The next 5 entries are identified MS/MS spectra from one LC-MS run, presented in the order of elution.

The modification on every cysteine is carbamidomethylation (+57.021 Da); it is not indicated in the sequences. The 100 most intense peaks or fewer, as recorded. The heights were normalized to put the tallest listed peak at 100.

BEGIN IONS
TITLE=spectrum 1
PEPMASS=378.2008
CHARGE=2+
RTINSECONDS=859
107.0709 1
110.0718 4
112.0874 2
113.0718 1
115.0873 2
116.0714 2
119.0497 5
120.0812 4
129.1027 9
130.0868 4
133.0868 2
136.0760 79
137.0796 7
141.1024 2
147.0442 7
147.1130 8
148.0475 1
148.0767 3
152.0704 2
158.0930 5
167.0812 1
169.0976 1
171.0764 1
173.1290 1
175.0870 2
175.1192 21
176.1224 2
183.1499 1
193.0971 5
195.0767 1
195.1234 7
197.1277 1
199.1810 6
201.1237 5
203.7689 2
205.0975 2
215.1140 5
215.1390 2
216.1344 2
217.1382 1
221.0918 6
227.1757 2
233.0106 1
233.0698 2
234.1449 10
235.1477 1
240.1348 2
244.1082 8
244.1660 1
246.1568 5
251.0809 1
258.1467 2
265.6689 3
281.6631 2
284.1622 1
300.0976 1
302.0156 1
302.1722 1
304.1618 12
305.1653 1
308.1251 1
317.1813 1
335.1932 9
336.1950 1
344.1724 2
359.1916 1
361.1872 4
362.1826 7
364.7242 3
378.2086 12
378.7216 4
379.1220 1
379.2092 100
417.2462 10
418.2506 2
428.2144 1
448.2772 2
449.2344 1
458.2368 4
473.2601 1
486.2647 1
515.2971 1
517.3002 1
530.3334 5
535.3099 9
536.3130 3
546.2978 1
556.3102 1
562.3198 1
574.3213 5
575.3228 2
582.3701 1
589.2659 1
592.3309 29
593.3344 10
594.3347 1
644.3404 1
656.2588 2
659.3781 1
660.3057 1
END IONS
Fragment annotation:
mz,ion
129.1027,y(1)-H2O
130.0868,y(1)-NH3
136.0760,imm Y
137.0796,imm Y iso1
147.1130,y(1)
173.1290,internal SL-CO
193.0971,a(2)
197.1277,internal LT-H2O
201.1237,internal SL
215.1390,internal LT
216.1344,y(2)-H2O
221.0918,b(2)
234.1449,y(2)
235.1477,y(2) iso1
240.1348,internal GSL-H2O
258.1467,internal GSL
284.1622,internal SLT-H2O
302.1722,internal SLT
308.1251,b(3)
317.1813,y(3)-H2O
335.1932,y(3)
336.1950,y(3) iso1
359.1916,internal GSLT
448.2772,y(4)
517.3002,y(5)-H2O
535.3099,y(5)
536.3130,y(5) iso1
574.3213,y(6)-H2O
575.3228,y(6)-H2O iso1
592.3309,y(6)
593.3344,y(6) iso1
594.3347,y(6) iso2
ID: YGSLTSK (confidence 99%)
Molecular formula: C33H54N8O12
Error: +1.2 ppm
Matched intensity: 42%

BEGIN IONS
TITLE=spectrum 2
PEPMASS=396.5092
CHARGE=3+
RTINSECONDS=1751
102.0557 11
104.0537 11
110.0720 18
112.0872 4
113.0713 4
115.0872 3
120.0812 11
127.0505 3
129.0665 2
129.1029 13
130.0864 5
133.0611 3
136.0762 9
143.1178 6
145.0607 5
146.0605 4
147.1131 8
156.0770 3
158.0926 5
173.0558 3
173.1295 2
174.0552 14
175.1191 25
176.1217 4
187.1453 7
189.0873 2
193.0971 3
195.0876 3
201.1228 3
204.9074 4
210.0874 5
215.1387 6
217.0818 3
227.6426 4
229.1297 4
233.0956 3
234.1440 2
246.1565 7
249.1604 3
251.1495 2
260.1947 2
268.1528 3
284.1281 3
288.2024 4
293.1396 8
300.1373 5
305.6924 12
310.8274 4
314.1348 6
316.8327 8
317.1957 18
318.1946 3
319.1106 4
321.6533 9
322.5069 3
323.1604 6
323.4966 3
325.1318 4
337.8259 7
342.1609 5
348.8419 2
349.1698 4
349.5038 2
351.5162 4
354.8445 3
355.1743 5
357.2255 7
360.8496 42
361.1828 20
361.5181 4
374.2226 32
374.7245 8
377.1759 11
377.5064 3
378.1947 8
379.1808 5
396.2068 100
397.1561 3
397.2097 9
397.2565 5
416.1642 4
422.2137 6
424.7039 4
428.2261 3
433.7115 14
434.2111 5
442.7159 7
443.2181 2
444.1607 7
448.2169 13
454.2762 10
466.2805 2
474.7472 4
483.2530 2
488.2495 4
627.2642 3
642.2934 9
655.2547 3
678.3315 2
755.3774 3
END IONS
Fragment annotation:
mz,ion
102.0557,imm E
104.0537,imm M
110.0720,imm H
112.0872,imm R-NH3
145.0607,a(2)
158.0926,y(1)-NH3
173.0558,b(2)
175.1191,y(1)
176.1217,y(1) iso1
293.1396,y(5)++
321.6533,y(6)++
378.1947,y(7)++
433.7115,y(8)-H2O++
434.2111,y(8)-H2O++ iso1
442.7159,y(8)++
443.2181,y(8)++ iso1
448.2169,y(4)
642.2934,y(6)
755.3774,y(7)
ID: DGMELGHSGER (confidence 99%)
Molecular formula: C46H74N16O19S
Error: +1.8 ppm
Matched intensity: 22%

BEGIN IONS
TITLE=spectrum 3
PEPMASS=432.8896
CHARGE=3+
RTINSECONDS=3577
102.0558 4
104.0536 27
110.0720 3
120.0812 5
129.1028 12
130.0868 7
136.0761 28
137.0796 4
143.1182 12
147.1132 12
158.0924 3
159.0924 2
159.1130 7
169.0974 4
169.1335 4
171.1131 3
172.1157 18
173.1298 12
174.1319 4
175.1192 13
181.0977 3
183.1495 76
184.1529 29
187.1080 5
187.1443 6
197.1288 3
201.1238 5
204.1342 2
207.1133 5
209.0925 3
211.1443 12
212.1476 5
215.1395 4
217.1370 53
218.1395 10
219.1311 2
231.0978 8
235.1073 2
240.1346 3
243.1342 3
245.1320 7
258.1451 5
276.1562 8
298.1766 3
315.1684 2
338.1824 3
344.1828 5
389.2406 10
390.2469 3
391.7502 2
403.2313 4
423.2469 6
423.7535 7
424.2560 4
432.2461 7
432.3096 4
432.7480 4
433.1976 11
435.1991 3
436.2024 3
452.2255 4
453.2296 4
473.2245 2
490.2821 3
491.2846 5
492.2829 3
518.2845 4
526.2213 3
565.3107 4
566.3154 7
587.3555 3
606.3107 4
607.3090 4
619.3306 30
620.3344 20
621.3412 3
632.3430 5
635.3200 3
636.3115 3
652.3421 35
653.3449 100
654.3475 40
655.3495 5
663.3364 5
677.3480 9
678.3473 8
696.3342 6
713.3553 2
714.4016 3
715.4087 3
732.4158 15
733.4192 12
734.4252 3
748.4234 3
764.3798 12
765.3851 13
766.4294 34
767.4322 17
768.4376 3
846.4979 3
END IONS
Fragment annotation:
mz,ion
102.0558,imm E
110.0720,imm H
158.0924,y(1)-NH3
175.1192,y(1)
403.2313,y(3)
587.3555,y(5)
ID: THENVEALVER (confidence 90%)
Molecular formula: C54H89N17O20
Error: -0.0 ppm
Matched intensity: 3%

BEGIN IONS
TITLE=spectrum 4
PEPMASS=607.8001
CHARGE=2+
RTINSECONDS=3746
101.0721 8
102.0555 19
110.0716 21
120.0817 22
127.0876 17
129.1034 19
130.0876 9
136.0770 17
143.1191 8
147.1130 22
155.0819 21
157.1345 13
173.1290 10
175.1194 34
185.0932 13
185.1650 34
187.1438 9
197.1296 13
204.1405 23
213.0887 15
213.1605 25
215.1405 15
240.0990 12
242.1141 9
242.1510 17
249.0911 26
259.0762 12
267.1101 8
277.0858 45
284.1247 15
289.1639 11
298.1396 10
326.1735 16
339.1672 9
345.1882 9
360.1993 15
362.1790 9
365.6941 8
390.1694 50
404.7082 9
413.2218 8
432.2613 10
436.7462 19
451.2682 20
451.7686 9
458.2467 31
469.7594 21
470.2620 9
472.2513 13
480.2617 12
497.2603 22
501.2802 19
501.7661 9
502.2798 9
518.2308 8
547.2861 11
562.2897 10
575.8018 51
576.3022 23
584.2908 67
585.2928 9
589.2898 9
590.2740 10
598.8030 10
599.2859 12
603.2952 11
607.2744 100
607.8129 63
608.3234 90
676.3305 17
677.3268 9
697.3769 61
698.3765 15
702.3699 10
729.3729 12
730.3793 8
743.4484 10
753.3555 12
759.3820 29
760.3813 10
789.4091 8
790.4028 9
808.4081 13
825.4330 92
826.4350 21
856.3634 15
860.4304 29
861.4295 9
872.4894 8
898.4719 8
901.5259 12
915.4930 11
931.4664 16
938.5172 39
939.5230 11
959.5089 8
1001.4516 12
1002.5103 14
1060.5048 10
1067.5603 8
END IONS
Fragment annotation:
mz,ion
102.0555,imm E
127.0876,a(2)
155.0819,b(2)
175.1194,y(1)
284.1247,b(3)
472.2513,y(4)
599.2859,p-NH3++
603.2952,y(5)
759.3820,y(7)
760.3813,y(7) iso1
860.4304,y(8)
861.4295,y(8) iso1
931.4664,y(9)
1060.5048,y(10)
ID: GPEATGVMPEAR (confidence 90%)
Molecular formula: C50H83N15O18S
Error: +7.8 ppm
Matched intensity: 13%

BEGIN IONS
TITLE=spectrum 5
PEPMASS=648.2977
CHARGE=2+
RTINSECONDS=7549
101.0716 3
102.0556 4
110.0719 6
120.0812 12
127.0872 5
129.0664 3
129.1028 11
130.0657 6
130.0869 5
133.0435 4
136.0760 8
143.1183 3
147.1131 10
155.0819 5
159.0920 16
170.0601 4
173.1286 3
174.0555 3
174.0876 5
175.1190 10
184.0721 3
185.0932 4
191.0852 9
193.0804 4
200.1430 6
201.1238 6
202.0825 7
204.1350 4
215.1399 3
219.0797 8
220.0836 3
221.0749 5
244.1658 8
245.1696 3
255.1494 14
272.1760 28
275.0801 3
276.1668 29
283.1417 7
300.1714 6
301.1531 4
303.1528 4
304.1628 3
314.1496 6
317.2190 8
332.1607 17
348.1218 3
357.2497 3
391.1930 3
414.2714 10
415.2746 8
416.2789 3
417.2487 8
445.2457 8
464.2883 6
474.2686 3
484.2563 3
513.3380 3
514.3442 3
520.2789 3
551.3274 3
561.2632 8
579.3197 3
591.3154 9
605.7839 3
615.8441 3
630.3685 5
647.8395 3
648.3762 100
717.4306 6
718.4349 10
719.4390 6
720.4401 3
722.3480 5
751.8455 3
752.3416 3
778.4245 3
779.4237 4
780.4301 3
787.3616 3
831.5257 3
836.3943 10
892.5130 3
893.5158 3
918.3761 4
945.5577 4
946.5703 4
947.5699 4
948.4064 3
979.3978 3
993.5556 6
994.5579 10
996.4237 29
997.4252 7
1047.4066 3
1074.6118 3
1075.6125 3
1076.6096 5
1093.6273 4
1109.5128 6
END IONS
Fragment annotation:
mz,ion
133.0435,imm C(cam)
159.0920,imm W
175.1190,y(1)
272.1760,a(2)
276.1668,y(2)
300.1714,b(2)
391.1930,y(3)
591.3154,y(5)
722.3480,y(6)
836.3943,y(7)
979.3978,y(8)-NH3
996.4237,y(8)
997.4252,y(8) iso1
1109.5128,y(9)
ID: WLCNMSIDTR (confidence 99%)
Molecular formula: C54H86N16O17S2
Error: +0.8 ppm
Matched intensity: 24%

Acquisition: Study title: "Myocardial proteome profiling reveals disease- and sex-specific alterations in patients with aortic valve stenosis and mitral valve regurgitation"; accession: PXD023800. The sample comes from Homo sapiens. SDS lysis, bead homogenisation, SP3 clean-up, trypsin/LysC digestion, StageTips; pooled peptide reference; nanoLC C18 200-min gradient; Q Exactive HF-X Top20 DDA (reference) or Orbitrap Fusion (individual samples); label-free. Sample details: run type: pooled QC; method: Q Exactive HF-X, label-free data-dependent acquisition, unfractionated. Enzyme: trypsin. Fragmentation was carried out by HCD.